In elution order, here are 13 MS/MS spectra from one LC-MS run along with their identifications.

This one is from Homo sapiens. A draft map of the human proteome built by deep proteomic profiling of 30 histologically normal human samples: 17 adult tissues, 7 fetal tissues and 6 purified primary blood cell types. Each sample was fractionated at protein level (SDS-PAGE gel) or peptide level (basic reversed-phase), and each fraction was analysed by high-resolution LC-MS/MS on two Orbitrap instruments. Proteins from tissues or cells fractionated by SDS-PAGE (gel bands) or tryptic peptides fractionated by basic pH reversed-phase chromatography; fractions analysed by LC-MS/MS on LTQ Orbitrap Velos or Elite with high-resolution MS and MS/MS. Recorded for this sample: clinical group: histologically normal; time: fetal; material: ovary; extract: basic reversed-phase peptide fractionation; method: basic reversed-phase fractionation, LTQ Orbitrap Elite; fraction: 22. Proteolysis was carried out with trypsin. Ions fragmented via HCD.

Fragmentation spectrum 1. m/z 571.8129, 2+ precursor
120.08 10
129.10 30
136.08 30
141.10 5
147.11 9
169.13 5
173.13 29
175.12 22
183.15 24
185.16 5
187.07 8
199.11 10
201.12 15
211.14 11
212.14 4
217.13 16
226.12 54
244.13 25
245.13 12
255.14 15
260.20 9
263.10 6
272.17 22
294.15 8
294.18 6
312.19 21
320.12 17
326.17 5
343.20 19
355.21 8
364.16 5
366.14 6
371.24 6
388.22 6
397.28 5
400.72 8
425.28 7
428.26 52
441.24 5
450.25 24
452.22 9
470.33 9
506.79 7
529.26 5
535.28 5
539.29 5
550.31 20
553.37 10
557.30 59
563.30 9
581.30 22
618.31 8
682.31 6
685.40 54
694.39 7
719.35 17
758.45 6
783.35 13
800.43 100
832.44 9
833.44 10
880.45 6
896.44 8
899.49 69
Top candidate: [Carbamyl]-SIVDKEGVPR
Certainty: 99%
Molecular formula: C48H83N15O17; Precursor error: +1.8 ppm; Measured neutral mass: 1141.611 Da
Matched peaks: y7 = 800.43; y8 = 899.49; y5 = 557.30; b2-H2O = 226.12; y6 = 685.40; y4 = 428.26; b2 = 244.13; y8++ = 450.25; y2 = 272.17; y1 = 175.12; y2-NH3 = 255.14; parent-NH3++ = 563.30; y7++ = 400.72; internal EG = 187.07; y9++ = 506.79; y3 = 371.24; y5-H2O = 539.29; y8-H2O++ = 441.24

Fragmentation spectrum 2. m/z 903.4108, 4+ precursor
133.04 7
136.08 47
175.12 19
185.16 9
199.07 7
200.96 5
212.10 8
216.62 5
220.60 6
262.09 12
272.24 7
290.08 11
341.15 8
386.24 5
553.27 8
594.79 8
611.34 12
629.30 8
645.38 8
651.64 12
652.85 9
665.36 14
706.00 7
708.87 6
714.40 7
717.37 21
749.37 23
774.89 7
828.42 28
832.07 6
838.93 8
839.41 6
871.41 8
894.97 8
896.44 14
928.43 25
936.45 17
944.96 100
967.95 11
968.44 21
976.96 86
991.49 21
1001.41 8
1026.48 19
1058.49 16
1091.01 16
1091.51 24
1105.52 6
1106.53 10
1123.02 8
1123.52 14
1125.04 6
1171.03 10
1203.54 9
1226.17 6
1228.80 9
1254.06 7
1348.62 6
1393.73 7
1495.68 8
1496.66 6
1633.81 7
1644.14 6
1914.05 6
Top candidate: IVHSLDYYNTC[Carbamidomethyl]EYPNEDEM[Oxidation]PNRC[Carbamidomethyl]GIIHVR
Certainty: 90%
Molecular formula: C154H232N44O51S3; Precursor error: +1.8 ppm; Source protein: Serrate RNA effector molecule homolog (SRRT, Q9BXP5); Location: 618-646; Measured neutral mass: 3609.614 Da
Matched peaks: y16-CH4SO++ = 944.96; y16++ = 976.96; Imm-Y = 136.08; b7 = 828.42; y15++ = 928.43; y18-CH4SO++ isotope = 1091.51; y12++ = 749.37; y16-NH3++ = 968.44; y12-CH4SO++ = 717.37; b8 = 991.49; y1 = 175.12; y17-CH4SO++ = 1026.48; y17++ = 1058.49; y18-CH4SO++ = 1091.01; y15-CH4SO++ = 896.44; y18++ isotope = 1123.52; b6 = 665.36; y10++ = 611.34; y16+++ = 651.64; internal TC[Carbamidomethyl] = 262.09; internal C[Carbamidomethyl]E = 290.08; y16-H2O++ = 967.95; a2 = 185.16; b12 = 1495.68; b10-H2O++ = 594.79; internal PNE = 341.15; b9++ = 553.27; y18++ = 1123.02; y14++ = 871.41; internal PN = 212.10; y17+++ = 706.00; Imm-C(cam) = 133.04; b11-H2O = 1348.62; b9 = 1105.52; y14-CH4SO++ = 839.41

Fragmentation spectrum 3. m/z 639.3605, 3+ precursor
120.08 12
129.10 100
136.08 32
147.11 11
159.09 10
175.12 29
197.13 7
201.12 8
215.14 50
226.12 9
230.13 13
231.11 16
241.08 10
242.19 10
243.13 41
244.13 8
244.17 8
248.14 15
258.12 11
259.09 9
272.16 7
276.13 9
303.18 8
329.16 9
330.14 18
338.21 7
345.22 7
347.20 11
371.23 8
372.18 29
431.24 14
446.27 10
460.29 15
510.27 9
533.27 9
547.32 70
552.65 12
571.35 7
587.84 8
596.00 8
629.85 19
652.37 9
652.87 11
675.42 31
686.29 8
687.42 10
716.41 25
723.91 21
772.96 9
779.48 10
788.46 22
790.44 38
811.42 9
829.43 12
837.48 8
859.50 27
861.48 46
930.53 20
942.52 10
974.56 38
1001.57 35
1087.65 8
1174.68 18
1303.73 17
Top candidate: LEELKESILADKSLATR
Certainty: 99%
Molecular formula: C83H146N22O29; Precursor error: -1.5 ppm; Source protein: 26S proteasome non-ATPase regulatory subunit 10 (PSMD10, O75832); Location: 19-35; Measured neutral mass: 1915.060 Da
Matched peaks: y5 = 547.32; a2 = 215.14; y8 = 861.48; b2 = 243.13; y9 = 974.56; y7 = 790.44; y6 = 675.42; y1 = 175.12; b3 = 372.18; y13++ = 716.41; y11 = 1174.68; y12 = 1303.73; y4 = 460.29; y8++ = 431.24; b7 = 829.43; y12++ isotope = 652.87; y3 = 347.20; b8 = 942.52; internal LK = 242.19; internal EE-H2O = 241.08; y12++ = 652.37; y14++ = 772.96; b7-H2O = 811.42; internal EE = 259.09; internal DK = 244.13; y15++ = 837.48; y10 = 1087.65; internal ELK = 371.23; internal SI = 201.12; y11++ = 587.84; y6++ = 338.21; internal SLA = 272.16

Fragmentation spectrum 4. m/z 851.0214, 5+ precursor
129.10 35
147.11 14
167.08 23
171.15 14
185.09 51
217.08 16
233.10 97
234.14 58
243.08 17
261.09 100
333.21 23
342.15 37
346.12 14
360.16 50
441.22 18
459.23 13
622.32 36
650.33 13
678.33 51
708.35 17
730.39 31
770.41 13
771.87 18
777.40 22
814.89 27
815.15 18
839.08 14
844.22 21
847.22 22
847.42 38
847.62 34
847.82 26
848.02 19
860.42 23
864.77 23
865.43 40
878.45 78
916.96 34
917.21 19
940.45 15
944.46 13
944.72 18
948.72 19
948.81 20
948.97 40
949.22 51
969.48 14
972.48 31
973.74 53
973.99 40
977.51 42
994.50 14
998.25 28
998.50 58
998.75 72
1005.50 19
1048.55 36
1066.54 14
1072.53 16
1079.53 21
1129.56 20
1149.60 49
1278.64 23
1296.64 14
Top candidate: EMVVQVEREKTEAEPTHVNEEKLEHETAVTVSEEVSK as its M+1 isotope
Certainty: 85%
Molecular formula: C179H293N49O68S; Source protein: A-kinase anchor protein 12 (AKAP12, Q02952); Location: 1336-1372; Measured neutral mass: 4250.071 Da (M+1 peak)
Matched peaks: b2 = 261.09; a2 = 233.10; y8 = 878.45; y2 = 234.14; y6 = 678.33; b3 = 360.16; y11 = 1149.60; y9 = 977.51; parent-NH3^5 = 847.42; b3-H2O = 342.15; y10 = 1048.55; y1-H2O = 129.10; parent-NH3^5 isotope = 847.62; parent-NH3^5 2nd isotope = 847.82; y23+++ = 864.77; y3 = 333.21; y12 = 1278.64; parent-H2O^5 = 847.22; y7 = 777.40; y19++ = 1079.53; parent-NH3^5 3rd isotope = 848.02; b4-H2O = 441.22; b2-H2O = 243.08; y13++ = 708.35; internal SE = 217.08; y23++ = 1296.64; y1 = 147.11; internal SEE = 346.12; b4 = 459.23

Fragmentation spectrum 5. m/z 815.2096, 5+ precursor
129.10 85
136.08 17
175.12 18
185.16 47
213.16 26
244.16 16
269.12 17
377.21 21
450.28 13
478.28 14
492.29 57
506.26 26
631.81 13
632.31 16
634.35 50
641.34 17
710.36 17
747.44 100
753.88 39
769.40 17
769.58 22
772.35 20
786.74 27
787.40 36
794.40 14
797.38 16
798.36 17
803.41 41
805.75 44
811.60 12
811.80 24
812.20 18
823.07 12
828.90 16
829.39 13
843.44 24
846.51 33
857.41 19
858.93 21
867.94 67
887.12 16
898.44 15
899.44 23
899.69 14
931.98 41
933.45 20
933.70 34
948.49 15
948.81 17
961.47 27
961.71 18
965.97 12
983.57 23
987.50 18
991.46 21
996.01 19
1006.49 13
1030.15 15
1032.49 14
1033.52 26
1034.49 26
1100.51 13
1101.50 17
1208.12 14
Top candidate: VLQHYQESDKGEELGPGNVQKEVSSSFDHVIKETTR as its M+1 isotope
Certainty: 90%
Molecular formula: C175H276N50O62; Source protein: Mitochondrial carrier homolog 2 (MTCH2, Q9Y6C9); Location: 91-126; Measured neutral mass: 4071.012 Da (M+1 peak)
Matched peaks: y6 = 747.44; y15++ = 867.94; y8++ = 492.29; y5 = 634.35; a2 = 185.16; y22+++ = 805.75; y16++ = 931.98; y14++ = 803.41; y13++ = 753.88; y7 = 846.51; y21+++ = 786.74; y4 = 506.26; b2 = 213.16; parent-NH3^5 isotope = 811.80; y23+++ = 843.44; y8 = 983.57; b18++ = 991.46; y3 = 377.21; y15-H2O++ = 858.93; b13++ = 772.35; b15++ = 857.41; y17++ = 996.01; y17-NH3++ = 987.50; y1 = 175.12; Imm-Y = 136.08; b5 = 641.34; internal PGN = 269.12; b6 = 769.40; y12++ = 710.36; b14++ = 828.90; b7 = 898.44; b28+++ = 1030.15; y22++ = 1208.12; b4 = 478.28; b19-NH3++ = 1032.49; a4 = 450.28; parent-NH3^5 = 811.60

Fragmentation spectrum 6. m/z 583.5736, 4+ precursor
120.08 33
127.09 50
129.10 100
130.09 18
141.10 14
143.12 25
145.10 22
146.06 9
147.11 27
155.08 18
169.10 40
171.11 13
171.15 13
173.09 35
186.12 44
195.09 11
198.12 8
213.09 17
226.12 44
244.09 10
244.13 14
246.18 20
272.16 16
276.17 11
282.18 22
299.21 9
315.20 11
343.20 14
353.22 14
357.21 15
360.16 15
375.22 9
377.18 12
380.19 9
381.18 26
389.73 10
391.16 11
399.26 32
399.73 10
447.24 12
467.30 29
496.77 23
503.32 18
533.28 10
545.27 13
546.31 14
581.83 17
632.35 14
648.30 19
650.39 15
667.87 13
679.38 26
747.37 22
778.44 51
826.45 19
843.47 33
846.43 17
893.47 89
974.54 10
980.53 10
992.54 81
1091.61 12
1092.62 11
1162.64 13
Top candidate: IGKPAPDFK[Carbamyl]ATAVVDGAFKEVK
Certainty: 99%
Molecular formula: C107H171N27O31; Precursor error: +0.8 ppm; Source protein: Peroxiredoxin-2 (PRDX2, P32119); Location: 8-29; Measured neutral mass: 2330.265 Da
Matched peaks: y1-H2O = 129.10; y8 = 893.47; y9 = 992.54; y7 = 778.44; internal ATA-H2O = 226.12; internal GK = 186.12; internal PA = 169.10; internal AT = 173.09; Imm-F = 120.08; b5 = 467.30; y1 = 147.11; b7 = 679.38; internal PAPD = 381.18; a2 = 143.12; y9++ = 496.77; internal AT-CO = 145.10; b3-NH3 = 282.18; y2 = 246.18; b8 = 826.45; y1-NH3 = 130.09; y4 = 503.32; internal AT-H2O = 155.08; y11++ = 581.83; internal PD = 213.09; internal TAV = 272.16; internal PDF = 360.16; y3-H2O = 357.21; y5 = 650.39; internal ATA = 244.13; y12++ = 632.35; b3-H2O++ = 141.10; internal ATAV = 343.20; y10++ = 546.31; y13++ = 667.87; b2 = 171.11; y11 = 1162.64; y10 = 1091.61; y8++ = 447.24; internal FK = 276.17; internal DGAF = 391.16; internal DGA = 244.09; b9-NH3 = 980.53; y9-H2O = 974.54; y7++ = 389.73; b3 = 299.21; y3 = 375.22

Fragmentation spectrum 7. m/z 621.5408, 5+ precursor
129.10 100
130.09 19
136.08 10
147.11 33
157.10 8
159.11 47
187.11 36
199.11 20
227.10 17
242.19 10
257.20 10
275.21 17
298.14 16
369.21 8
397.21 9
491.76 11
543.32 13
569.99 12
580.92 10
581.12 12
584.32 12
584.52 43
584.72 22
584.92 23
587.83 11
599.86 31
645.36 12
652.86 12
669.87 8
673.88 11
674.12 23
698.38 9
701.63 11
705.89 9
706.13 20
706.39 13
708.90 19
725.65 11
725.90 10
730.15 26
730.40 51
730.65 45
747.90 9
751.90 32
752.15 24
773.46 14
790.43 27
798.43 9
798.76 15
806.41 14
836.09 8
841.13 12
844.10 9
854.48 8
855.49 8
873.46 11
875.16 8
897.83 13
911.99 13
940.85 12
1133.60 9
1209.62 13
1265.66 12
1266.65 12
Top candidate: VSPEAVKKEAELDKYLEC[Carbamidomethyl]RVEEIIKK
Certainty: 90%
Molecular formula: C137H231N35O44S; Precursor error: +1.3 ppm; Source protein: Protein phosphatase 1A (PPM1A, P35813); Location: 297-322; Measured neutral mass: 3102.668 Da
Matched peaks: y1-H2O = 129.10; a2 = 159.11; b2 = 187.11; y1 = 147.11; y12++ = 790.43; y11++ = 708.90; y1-NH3 = 130.09; y2 = 275.21; internal PEA = 298.14; y19+++ isotope = 798.76; y14++ = 911.99; y22+++ = 897.83; y24^5 = 584.32; y20+++ = 841.13; y13+++ = 569.99; y23+++ = 940.85; y9++ = 587.83; Imm-Y = 136.08; y2-H2O = 257.20; internal PEAV = 397.21; y19+++ = 798.43; y13++ = 854.48

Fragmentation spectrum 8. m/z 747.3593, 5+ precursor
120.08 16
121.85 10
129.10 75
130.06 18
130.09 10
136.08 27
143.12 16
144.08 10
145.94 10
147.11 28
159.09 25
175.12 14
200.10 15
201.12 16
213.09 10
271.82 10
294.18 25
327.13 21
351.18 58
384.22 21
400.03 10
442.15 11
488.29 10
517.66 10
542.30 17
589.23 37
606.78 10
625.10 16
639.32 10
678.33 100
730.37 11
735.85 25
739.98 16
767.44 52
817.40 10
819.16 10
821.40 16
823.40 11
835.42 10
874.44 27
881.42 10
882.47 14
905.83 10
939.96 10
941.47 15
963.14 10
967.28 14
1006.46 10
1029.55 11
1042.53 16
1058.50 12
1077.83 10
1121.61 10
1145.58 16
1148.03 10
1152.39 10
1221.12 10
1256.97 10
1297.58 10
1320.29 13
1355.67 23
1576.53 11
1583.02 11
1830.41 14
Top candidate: VNHPGSKDQLKEVWEETDGLDPNDFDPKTFFK
Certainty: 90%
Molecular formula: C168H246N42O55; Precursor error: -3.8 ppm; Source protein: Nucleobindin-2 (NUCB2, P80303); Location: 220-251; Measured neutral mass: 3731.760 Da
Matched peaks: y11++ = 678.33; y1-H2O = 129.10; b3 = 351.18; y6 = 767.44; internal PNDFD = 589.23; y1 = 147.11; b15++ = 874.44; Imm-W = 159.09; y2 = 294.18; y12++ = 735.85; y6++ = 384.22; internal DPN = 327.13; y4 = 542.30; Imm-F = 120.08; y7 = 882.47; internal DPND = 442.15; b8-H2O = 817.40; internal DP = 213.09; y1-NH3 = 130.09

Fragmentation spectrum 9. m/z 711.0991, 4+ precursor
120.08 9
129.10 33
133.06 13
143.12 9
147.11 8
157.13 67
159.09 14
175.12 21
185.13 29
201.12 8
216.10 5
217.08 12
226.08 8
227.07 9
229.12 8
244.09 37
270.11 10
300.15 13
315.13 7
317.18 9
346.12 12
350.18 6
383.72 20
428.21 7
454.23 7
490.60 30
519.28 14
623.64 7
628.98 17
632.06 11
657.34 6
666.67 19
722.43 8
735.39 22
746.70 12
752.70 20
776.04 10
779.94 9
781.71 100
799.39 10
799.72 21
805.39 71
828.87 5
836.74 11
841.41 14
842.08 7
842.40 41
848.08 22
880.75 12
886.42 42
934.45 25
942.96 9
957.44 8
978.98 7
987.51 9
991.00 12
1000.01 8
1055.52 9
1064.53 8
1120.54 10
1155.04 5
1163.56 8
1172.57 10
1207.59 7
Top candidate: ALDQASEEIWNDFREAAEAHRQVR
Certainty: 90%
Molecular formula: C121H185N39O41; Precursor error: +2.9 ppm; Source protein: Methionine aminopeptidase 2 (METAP2, P50579); Location: 157-180; Measured neutral mass: 2840.367 Da
Matched peaks: y19+++ = 781.71; y20+++ = 805.39; a2 = 157.13; y22+++ = 886.42; internal DQ = 244.09; y12+++ = 490.60; b2 = 185.13; y15-NH3++ = 934.45; y21+++ = 848.08; y12++ = 735.39; y1 = 175.12; y18+++ = 752.70; y6++ = 383.72; y16+++ = 666.67; y15+++ = 628.98; Imm-W = 159.09; y9++ = 519.28; y14-NH3++ = 841.41; b3 = 300.15; internal SE = 217.08; internal SEE = 346.12; y16-NH3++ = 991.00; y17-NH3++ = 1055.52; Imm-F = 120.08; y15++ = 942.96; internal LD-CO = 201.12; y19-NH3++ = 1163.56; internal LD = 229.12; b9 = 957.44; internal DQA = 315.13; b4 = 428.21; y20++ = 1207.59; internal DQ-CO = 216.10

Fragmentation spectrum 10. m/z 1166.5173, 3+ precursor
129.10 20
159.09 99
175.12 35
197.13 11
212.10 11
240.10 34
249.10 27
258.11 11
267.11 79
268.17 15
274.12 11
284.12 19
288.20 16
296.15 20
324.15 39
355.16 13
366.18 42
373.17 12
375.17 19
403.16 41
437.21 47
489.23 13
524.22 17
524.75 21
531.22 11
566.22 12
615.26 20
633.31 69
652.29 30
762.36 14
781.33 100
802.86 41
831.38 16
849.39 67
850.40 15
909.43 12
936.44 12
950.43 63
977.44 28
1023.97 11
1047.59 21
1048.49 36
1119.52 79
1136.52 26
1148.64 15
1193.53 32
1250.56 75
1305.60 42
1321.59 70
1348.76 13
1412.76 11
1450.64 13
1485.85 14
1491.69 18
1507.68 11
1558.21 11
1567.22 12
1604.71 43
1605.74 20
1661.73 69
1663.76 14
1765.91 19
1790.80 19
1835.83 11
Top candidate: HWAEGAEPVAAWWSQEGPGEAGGWTSEGC[Carbamidomethyl]QLR as its M+1 isotope
Certainty: 90%
Molecular formula: C154H214N44O49S; Source protein: Adhesion G protein-coupled receptor A2 (ADGRA2, Q96PE1); Location: 701-732; Measured neutral mass: 3496.530 Da (M+1 peak)
Matched peaks: b7 = 781.33; Imm-W = 159.09; b11 = 1119.52; y11 = 1250.56; y12 = 1321.59; y5 = 633.31; y16 = 1661.73; y7 = 849.39; y8 = 950.43; y15 = 1604.71; b12 = 1305.60; y15++ = 802.86; b2 = 324.15; b10 = 1048.49; y1 = 175.12; internal QE-H2O = 240.10; y10 = 1193.53; b6 = 652.29; b9 = 977.44; y9 = 1136.52; b10++ = 524.75; a2 = 296.15; internal EGP = 284.12; y17 = 1790.80; internal WTS = 375.17; b13 = 1491.69; b4 = 524.22; y16++ = 831.38; y2 = 288.20; internal PVA = 268.17; y6 = 762.36; internal GAEP = 355.16; y13 = 1450.64; b9++ = 489.23; y6-NH3++ = 373.17; internal QE = 258.11; internal GPG = 212.10; internal WS = 274.12; internal PV = 197.13; internal WSQE = 531.22; b16 = 1835.83

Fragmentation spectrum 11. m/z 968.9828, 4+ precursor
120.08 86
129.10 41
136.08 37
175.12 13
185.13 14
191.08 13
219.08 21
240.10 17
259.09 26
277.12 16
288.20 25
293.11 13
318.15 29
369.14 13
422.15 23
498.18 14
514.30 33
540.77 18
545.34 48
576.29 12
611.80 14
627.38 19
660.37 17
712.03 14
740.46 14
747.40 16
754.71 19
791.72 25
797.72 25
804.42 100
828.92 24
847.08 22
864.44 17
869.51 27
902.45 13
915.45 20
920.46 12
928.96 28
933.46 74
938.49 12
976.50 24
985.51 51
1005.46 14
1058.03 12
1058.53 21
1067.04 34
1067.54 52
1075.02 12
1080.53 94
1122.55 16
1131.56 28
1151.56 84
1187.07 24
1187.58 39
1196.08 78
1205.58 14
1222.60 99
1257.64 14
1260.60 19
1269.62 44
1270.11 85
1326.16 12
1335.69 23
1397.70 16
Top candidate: EQEELKKKEDEKAAAEIYEEFLAAFEGSDGNKVK
Certainty: 99%
Molecular formula: C170H266N42O61; Precursor error: +0.4 ppm; Source protein: U2 snRNP-associated SURP motif-containing protein (U2SURP, O15042); Location: 100-133; Measured neutral mass: 3871.902 Da
Matched peaks: y8 = 804.42; y12 = 1222.60; y10 = 1080.53; Imm-F = 120.08; b21++ isotope = 1270.11; y11 = 1151.56; b20++ = 1196.08; y9 = 933.46; b18++ isotope = 1067.54; b17++ = 985.51; y5 = 545.34; b21++ = 1269.62; y1-H2O = 129.10; b20-NH3++ = 1187.58; Imm-Y = 136.08; b18++ = 1067.04; b16++ = 928.96; b19++ = 1131.56; internal EE = 259.09; b20+++ = 797.72; b20-H2O++ = 1187.07; b17-H2O++ = 976.50; b14++ = 828.92; y13 = 1335.69; internal YEE = 422.15; b18-NH3++ = 1058.53; y9-H2O = 915.45; b19+++ = 754.71; b21-H2O++ = 1260.60; y10++ = 540.77; y6 = 660.37; b15++ = 864.44; b2-H2O = 240.10; b19-H2O++ = 1122.55; y7 = 747.40; internal EF = 277.12; y12++ = 611.80; internal LA = 185.13; y12-NH3 = 1205.58; b10 = 1257.64; b4-H2O = 498.18; internal YE = 293.11; b3-H2O = 369.14; b22++ = 1326.16; b18-H2O++ = 1058.03; y11++ = 576.29

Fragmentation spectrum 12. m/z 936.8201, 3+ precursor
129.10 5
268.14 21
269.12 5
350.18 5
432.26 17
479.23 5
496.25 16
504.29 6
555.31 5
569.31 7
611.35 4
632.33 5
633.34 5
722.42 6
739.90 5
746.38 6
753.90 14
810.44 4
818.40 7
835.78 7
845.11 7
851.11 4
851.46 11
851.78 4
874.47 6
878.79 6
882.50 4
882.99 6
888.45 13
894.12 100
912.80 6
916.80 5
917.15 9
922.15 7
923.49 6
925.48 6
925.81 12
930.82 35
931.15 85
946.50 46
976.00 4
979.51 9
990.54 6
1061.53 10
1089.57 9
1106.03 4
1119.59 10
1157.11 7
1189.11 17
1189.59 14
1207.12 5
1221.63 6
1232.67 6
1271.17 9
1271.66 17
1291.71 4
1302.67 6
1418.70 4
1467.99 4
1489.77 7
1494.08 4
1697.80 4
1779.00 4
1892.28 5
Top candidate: [Gln->pyro-Glu]-QRVELLERELQELQDSLNAEREK
Certainty: 99%
Molecular formula: C118H198N36O43; Precursor error: -1.0 ppm; Source protein: Nucleoprotein TPR (TPR, P12270); Location: 1226-1248; Measured neutral mass: 2807.438 Da
Matched peaks: parent-NH3+++ = 931.15; y8 = 946.50; parent-H2O+++ = 930.82; b2 = 268.14; b20++ = 1189.11; y21++ isotope = 1271.66; y3 = 432.26; b4 = 496.25; b12++ = 753.90; y10 = 1189.59; b7 = 851.46; y9 = 1061.53; b9-NH3 = 1119.59; y21++ = 1271.17; y16++ = 979.51; b12-NH3 = 1489.77; y19++ = 1157.11; y11 = 1302.67; b15-NH3++ = 923.49; b6 = 722.42; y6 = 746.38; b14++ = 874.47; b8-NH3 = 990.54; b10-NH3 = 1232.67; y20++ = 1221.63; b8++ = 504.29; y1-H2O = 129.10; b4-NH3 = 479.23; y5 = 632.33; b3-NH3 = 350.18; b13++ = 810.44

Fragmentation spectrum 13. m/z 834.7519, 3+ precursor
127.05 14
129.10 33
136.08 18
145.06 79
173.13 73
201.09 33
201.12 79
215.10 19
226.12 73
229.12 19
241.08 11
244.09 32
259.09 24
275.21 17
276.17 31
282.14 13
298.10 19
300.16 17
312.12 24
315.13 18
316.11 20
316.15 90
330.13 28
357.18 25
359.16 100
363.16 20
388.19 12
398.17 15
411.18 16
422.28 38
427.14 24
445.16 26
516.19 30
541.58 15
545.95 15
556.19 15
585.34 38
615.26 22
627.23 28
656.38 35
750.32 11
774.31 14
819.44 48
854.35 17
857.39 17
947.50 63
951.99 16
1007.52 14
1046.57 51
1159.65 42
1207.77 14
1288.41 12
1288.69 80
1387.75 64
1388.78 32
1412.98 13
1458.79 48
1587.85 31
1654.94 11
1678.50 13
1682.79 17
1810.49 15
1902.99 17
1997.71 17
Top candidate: [Carbamyl]-TVDLQDAEEAVELVQYAYFKK
Certainty: 99%
Molecular formula: C113H172N26O38; Precursor error: +0.5 ppm; Source protein: DNA replication licensing factor MCM3 (MCM3, P25205); Location: 636-656; Measured neutral mass: 2501.234 Da
Matched peaks: b3 = 359.16; y10 = 1288.69; b1 = 145.06; internal DL-CO = 201.12; b2-H2O = 226.12; y11 = 1387.75; y7 = 947.50; y8 = 1046.57; y12 = 1458.79; y6 = 819.44; y9 = 1159.65; y4 = 585.34; y3 = 422.28; y5 = 656.38; internal AE = 201.09; y1-H2O = 129.10; internal QD = 244.09; y13 = 1587.85; internal FK = 276.17; internal AEE = 330.13; internal DAEE = 445.16; internal DLQ = 357.18; internal EE = 259.09; internal AEE-H2O = 312.12; internal QYA = 363.16; internal DAE = 316.11; internal VD = 215.10; internal DL = 229.12; internal DAE-H2O = 298.10; internal QDA = 315.13; Imm-Y = 136.08; y16 = 1902.99; y2 = 275.21; internal EAV = 300.16; y16++ = 951.99; internal YAY = 398.17; internal EAV-H2O = 282.14; internal EE-H2O = 241.08